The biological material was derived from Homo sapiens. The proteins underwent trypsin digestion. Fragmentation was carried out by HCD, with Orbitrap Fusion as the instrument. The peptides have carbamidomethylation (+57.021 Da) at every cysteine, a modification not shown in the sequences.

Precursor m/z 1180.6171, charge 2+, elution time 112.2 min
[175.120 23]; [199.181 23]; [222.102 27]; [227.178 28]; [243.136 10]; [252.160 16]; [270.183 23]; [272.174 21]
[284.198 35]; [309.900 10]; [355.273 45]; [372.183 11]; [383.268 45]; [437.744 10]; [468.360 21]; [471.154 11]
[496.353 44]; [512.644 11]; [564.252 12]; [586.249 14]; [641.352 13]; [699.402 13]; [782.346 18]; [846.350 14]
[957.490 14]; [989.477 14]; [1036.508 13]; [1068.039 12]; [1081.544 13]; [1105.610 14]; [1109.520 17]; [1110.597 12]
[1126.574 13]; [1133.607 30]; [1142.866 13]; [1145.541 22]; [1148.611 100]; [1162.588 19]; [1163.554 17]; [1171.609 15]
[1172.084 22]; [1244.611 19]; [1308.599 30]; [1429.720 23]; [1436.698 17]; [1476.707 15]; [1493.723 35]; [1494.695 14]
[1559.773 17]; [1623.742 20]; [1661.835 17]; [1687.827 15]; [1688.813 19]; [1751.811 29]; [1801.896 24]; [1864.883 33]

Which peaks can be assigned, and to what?
586.249 y4, 846.350 y6 +ME, 1145.541 y9 +SLV, 1308.599 y10 +Y, 1436.698 y11 +K, 1493.723 y12 +G, 1751.811 y14 +EE, 1864.883 y15 +I, 989.477 y16++ +I, 227.178 b2 +LL, 284.198 b3 +G, 383.268 b4 +V, 496.353 b5 +I, 782.346 y6-CH4SO, 1429.720 y12-CH4SO, 1476.707 y12-NH3, 957.490 y16-CH4SO++, 699.402 b13-H2O++, 199.181 a2, 355.273 a4, 468.360 a5, 1171.609 precursor-H2O++, 1172.084 precursor-NH3++, 270.183 int LGV, 372.183 int IEE

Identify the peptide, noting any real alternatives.
LLGVIIEEGKYSLVMEYM(ox)EK (probable, 90%) / LLGVIIEEGKYSLVM(ox)EYMEK (outside chance, 10%)

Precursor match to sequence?
The theoretical value, m/z 1180.6100, yields a relative error of +6.0 ppm.